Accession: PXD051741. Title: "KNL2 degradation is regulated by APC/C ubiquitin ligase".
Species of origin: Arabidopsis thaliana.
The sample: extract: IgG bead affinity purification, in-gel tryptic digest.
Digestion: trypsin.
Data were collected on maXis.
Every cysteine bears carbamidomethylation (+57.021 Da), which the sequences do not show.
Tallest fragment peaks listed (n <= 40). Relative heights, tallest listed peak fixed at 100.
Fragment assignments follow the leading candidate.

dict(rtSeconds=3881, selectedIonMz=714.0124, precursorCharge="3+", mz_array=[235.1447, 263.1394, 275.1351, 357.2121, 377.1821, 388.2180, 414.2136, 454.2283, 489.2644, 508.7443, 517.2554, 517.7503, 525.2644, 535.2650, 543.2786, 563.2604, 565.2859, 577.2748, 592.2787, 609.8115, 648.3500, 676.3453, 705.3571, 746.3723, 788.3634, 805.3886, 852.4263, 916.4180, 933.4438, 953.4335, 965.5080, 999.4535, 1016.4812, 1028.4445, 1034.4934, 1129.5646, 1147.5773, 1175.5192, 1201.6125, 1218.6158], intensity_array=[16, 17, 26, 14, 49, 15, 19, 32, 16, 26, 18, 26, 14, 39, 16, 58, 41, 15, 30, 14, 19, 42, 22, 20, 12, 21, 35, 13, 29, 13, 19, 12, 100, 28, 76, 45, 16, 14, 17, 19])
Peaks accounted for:
y(5): 592.2787
y(6): 705.3571
y(7): 852.4263
y(8): 965.5080
b(9): 1028.4445
b(10): 1175.5192
First choice: IHMAPFSDEFLFIEMANK
How sure: probable, 90%
Error: -0.7 ppm
Explained intensity: 14%
Backbone bonds with an ion: 5 of 17
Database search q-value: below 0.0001
Residues the ladder does not order: I1-E9, E14-K18